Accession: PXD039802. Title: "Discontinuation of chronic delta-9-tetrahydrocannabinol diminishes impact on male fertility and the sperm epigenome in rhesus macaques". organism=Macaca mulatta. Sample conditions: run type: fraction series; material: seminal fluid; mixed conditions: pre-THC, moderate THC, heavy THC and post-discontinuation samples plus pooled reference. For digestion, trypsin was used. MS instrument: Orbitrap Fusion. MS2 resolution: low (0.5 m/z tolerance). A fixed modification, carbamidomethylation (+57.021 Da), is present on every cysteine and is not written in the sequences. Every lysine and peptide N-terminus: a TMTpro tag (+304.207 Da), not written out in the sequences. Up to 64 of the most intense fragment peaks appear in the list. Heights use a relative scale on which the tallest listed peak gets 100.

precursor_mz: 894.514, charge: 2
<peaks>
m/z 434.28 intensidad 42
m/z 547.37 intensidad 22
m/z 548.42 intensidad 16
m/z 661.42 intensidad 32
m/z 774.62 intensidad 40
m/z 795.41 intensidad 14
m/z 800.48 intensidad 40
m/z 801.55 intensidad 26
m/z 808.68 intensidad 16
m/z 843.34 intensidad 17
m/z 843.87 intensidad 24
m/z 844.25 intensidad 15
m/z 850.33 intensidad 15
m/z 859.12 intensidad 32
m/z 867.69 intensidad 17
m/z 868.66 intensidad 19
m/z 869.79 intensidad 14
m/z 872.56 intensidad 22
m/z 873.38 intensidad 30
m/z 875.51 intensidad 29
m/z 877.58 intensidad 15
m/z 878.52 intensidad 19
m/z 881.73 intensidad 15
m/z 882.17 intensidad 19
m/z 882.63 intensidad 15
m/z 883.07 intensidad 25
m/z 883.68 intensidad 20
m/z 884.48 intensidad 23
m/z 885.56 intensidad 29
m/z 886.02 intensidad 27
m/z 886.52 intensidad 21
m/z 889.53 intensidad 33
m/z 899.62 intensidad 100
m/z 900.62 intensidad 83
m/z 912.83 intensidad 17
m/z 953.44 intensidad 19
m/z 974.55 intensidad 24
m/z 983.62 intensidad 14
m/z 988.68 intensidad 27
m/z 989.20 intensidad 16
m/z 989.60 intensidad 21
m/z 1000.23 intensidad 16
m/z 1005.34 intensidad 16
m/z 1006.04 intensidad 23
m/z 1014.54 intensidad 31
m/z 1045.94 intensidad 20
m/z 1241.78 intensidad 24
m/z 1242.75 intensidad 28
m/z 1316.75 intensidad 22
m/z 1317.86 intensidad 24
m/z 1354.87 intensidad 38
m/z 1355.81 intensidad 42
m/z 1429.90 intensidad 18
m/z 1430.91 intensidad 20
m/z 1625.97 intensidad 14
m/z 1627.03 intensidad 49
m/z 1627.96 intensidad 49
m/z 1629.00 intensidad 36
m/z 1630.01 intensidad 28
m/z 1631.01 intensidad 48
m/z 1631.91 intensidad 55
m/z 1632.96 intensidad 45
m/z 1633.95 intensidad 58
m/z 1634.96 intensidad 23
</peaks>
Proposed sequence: ELNLDVSLQLPSR
How sure: likely, 65%
Other possibilities: ELNLDVSIQLPSR (unlikely, 35%)
These differ only by I and L, which have the same mass.
Measured neutral mass: 1787.013 Da
Assigned peaks (first sequence): 800.48 = y7, 899.62 = y8, 1014.54 = y9, 1241.78 = y11, 1354.87 = y12, 434.28 = b1, 547.37 = b2, 661.42 = b3, 774.62 = b4, 889.53 = b5, 988.68 = b6, 1316.75 = b9, 1429.90 = b10, 872.56 = b5-NH3, 885.56 = p-H2O^2+, 801.55 = y7 iso1